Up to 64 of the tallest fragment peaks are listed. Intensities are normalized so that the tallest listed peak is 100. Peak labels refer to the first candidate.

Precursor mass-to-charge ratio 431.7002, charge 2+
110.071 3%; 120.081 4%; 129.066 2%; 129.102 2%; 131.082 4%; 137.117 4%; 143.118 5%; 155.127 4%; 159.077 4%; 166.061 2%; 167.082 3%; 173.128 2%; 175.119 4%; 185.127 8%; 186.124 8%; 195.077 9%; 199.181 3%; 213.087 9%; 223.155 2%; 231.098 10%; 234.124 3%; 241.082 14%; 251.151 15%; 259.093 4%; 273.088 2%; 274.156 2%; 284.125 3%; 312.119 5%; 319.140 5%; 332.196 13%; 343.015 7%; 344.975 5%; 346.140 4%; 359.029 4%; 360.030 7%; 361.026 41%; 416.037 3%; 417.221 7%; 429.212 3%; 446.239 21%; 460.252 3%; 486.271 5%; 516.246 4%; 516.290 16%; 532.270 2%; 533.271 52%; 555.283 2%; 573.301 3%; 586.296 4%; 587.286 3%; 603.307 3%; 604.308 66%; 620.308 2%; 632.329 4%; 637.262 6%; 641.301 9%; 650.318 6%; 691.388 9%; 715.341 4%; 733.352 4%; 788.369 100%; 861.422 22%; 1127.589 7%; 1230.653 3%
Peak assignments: 185.127 y1, 332.196 y2, 446.239 y3, 533.271 y4, 604.308 y5, 733.352 y6, 259.093 b2, 429.212 y3-NH3, 516.246 y4-NH3, 586.296 y5-H2O, 587.286 y5-NH3, 715.341 y6-H2O, 241.082 b2-H2O, 312.119 b3-H2O, 231.098 a2, 120.081 imm F
Sequences that fit: {"EEASNFR(+10.01)": 0.99}
Modified residues: a heavy SILAC label on R7
Formula: C29[13C]6H53N7[15N]4O14
Precursor error: +0.3 ppm
Explained intensity: 36%
Backbone bonds with an ion: 6 of 6
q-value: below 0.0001
Protein match: Proteasome subunit alpha type-3 (PSMA3, P25788)
Location: 94-100
Organism: Homo sapiens
Neutral mass: 861.386 Da

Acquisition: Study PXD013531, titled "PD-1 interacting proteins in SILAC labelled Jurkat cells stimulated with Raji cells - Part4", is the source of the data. The material is from Homo sapiens. Sample details: strain: Jurkat T cells with heavy-labelled Raji B cells; material: PD-1-OST affinity-purified complexes from cell lysate; extract: Strep-Tactin affinity purification. Peptides were generated by digestion with trypsin. Recorded on Orbitrap Fusion Lumos. Fragment peaks have been charge-reduced to 1+ wherever their charge could be determined.